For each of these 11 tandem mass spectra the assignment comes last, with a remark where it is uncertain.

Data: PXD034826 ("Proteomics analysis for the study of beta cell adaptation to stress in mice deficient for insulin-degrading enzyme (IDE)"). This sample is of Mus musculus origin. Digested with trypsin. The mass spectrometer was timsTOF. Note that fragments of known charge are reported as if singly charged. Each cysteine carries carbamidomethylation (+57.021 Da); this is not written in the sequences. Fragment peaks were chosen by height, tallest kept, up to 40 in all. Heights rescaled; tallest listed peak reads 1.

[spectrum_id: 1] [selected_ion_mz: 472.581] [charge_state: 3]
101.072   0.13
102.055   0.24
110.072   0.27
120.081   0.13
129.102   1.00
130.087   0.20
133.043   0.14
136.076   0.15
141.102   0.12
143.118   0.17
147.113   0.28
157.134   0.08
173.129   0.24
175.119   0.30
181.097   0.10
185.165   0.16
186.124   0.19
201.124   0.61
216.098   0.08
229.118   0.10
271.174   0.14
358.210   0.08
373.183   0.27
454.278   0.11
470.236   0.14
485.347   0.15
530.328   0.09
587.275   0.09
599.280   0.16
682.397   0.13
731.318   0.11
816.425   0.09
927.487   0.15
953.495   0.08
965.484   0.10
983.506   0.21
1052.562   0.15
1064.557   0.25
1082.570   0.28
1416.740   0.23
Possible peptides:
* RTDPECTAPLKK (90%)
Fragment matches:
102.055,immonium E
129.102,y1-H2O
130.087,y1-NH3
133.043,immonium C(cam)
147.113,y1
373.183,b3
470.236,b4
485.347,y4
599.280,b5

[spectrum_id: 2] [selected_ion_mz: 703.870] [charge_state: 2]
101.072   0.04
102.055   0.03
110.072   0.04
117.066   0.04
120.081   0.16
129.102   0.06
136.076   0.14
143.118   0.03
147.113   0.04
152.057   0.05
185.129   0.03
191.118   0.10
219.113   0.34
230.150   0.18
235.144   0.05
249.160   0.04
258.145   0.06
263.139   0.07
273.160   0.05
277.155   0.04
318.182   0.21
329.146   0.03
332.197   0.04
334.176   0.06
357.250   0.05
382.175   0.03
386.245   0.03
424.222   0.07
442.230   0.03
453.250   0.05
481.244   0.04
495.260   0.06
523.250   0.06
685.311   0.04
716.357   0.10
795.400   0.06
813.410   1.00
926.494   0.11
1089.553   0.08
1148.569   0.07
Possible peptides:
* FAVYLPPQAESGK (99%)
Fragment matches:
101.072,immonium Q
102.055,immonium E
120.081,immonium F
129.102,y1-H2O
136.076,immonium Y
147.113,y1
191.118,a2
219.113,b2
235.144,int. VY-CO
249.160,int. YL-CO
263.139,int. VY
277.155,int. YL
318.182,b3
329.146,int. QAE
334.176,int. AVY
453.250,a4
481.244,b4
523.250,int. PPQAE
716.357,y7
795.400,y8-H2O
813.410,y8
926.494,y9
1089.553,y10

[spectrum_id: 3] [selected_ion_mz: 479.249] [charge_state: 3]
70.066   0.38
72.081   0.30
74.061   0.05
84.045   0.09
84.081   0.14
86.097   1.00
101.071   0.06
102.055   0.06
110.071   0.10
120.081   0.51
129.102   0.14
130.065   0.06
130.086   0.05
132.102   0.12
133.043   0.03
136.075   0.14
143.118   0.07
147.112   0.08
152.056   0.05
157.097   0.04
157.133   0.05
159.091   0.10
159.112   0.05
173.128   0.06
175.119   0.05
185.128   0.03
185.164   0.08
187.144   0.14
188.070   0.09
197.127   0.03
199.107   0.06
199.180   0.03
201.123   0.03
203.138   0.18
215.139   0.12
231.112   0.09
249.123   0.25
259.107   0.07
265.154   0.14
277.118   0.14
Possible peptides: no reliable match

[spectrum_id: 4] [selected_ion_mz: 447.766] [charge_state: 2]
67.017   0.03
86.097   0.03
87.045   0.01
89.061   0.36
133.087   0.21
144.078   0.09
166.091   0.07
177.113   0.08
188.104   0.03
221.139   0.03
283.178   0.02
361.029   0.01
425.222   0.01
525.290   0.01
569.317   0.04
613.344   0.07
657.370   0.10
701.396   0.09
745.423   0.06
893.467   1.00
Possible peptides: no peptide assigned

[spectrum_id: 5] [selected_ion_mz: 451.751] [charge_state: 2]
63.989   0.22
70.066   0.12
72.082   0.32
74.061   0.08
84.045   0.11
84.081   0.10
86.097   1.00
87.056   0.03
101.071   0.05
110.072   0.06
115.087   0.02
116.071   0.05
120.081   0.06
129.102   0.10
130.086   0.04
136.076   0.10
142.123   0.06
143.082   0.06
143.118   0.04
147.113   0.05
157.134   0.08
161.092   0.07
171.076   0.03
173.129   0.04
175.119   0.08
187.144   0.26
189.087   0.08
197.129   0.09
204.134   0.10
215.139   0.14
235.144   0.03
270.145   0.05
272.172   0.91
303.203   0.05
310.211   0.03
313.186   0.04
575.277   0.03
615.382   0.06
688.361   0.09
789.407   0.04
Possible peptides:
* ITLTSDPR (85%)
Fragment matches:
70.066,immonium P
74.061,immonium T
86.097,immonium L/I
161.092,int. TS-CO
171.076,int. TS-H2O
175.119,y1
187.144,a2
189.087,int. TS
197.129,b2-H2O
215.139,b2
272.172,y2
310.211,b3-H2O
575.277,y5
688.361,y6
789.407,y7

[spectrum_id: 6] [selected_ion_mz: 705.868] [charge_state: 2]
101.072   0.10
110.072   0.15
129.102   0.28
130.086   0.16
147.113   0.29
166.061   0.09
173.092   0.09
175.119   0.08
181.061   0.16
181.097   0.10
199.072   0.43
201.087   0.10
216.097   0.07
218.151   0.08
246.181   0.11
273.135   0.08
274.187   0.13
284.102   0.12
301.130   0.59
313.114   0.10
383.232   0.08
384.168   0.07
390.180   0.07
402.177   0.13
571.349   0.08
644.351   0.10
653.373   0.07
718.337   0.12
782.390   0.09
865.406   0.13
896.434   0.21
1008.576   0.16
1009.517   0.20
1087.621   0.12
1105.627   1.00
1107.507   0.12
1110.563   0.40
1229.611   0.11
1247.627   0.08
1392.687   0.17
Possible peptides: no reliable match

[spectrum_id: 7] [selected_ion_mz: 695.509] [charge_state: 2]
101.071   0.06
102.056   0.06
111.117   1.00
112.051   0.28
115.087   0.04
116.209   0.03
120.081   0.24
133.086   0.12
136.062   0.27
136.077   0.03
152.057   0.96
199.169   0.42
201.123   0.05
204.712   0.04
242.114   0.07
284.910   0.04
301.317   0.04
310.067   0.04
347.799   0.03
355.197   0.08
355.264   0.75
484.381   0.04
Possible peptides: unassigned

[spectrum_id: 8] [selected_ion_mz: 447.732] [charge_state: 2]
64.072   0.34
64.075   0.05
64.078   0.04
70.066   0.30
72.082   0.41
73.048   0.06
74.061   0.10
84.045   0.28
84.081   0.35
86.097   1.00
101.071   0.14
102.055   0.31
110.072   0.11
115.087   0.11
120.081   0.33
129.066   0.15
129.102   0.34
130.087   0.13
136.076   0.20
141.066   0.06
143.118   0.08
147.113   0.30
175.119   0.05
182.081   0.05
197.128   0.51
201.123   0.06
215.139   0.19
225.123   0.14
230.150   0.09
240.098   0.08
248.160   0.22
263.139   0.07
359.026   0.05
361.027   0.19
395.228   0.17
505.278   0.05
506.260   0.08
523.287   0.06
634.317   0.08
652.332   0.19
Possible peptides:
* ELEQFTK (95%)
Fragment matches:
74.061,immonium T
84.045,immonium E-H2O
84.081,immonium K-NH3
86.097,immonium L/I
101.071,immonium Q
102.055,a1
120.081,immonium F
129.102,y1-H2O
130.087,y1-NH3
147.113,y1
215.139,a2
225.123,b2-H2O
230.150,y2-H2O
248.160,y2
395.228,y3
505.278,y4-H2O
506.260,y4-NH3
523.287,y4
634.317,y5-H2O
652.332,y5

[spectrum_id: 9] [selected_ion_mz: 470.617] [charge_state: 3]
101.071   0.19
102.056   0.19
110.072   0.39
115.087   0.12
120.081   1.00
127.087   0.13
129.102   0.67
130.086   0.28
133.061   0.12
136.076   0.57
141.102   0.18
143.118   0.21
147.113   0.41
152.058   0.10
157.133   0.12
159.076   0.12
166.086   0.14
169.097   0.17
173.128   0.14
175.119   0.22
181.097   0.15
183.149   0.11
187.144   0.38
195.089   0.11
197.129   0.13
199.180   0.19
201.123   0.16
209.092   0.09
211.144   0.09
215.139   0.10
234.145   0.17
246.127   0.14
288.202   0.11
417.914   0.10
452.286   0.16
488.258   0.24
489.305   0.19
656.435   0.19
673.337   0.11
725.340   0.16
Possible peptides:
* LPATEK[GG]PVLLSK (80%)
Fragment matches:
102.056,immonium E
129.102,y1-H2O
130.086,y1-NH3
147.113,y1
183.149,a2
211.144,b2
234.145,y2
656.435,y6

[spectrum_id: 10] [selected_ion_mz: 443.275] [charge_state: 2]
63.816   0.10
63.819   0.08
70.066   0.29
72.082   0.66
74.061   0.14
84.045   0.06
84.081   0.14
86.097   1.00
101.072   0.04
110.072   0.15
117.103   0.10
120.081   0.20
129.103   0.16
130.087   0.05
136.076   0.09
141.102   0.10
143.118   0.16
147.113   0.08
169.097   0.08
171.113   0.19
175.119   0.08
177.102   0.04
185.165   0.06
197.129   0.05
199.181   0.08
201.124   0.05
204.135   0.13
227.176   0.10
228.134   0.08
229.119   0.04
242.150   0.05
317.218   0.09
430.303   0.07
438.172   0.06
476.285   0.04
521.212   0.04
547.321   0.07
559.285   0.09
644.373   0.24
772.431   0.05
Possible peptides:
* LNEVIGLK (65%)
Fragment matches:
72.082,immonium V
84.045,immonium E-H2O
84.081,immonium K-NH3
86.097,immonium L/I
129.103,y1-H2O
130.087,y1-NH3
147.113,y1
228.134,b2
317.218,y3
430.303,y4

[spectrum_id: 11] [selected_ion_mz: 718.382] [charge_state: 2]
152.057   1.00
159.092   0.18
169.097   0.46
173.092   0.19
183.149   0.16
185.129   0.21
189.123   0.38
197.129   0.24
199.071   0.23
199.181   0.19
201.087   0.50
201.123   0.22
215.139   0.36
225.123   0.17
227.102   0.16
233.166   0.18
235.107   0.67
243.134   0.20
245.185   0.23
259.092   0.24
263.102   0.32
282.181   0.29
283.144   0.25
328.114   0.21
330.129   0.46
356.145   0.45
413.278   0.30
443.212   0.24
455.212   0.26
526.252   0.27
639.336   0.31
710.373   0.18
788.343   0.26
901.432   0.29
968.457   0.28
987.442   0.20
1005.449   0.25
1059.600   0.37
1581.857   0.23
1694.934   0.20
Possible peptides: none found